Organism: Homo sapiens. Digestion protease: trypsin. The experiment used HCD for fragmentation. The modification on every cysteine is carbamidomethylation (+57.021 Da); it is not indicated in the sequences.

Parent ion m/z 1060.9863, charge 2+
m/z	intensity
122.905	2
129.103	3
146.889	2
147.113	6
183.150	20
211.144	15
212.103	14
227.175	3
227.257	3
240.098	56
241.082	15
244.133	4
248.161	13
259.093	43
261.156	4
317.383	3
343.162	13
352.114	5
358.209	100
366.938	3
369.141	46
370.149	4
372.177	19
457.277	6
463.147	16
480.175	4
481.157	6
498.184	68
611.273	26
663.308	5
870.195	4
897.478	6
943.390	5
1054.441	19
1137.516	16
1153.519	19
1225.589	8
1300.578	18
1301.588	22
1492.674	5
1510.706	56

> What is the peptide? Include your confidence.
[-17.0265]-QQEELPIYSSDFEDVPNK
How sure: 99%
Also possible: none close

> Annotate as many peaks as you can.
y1-18 = 129.10, y1 = 147.11, int LP-28 = 183.15, int LP = 211.14, a2 = 212.10, b2 = 240.10, int EE-18 = 241.08, int EE = 259.09, y2 = 261.16, b3-17 = 352.11, y3 = 358.21, b3 = 369.14, int EEL = 372.18, y4 = 457.28, b4-18 = 480.18, b4-17 = 481.16, b4 = 498.18, b5 = 611.27, y10 = 1137.52, y11 = 1300.58, y11 13C = 1301.59, y13 = 1510.71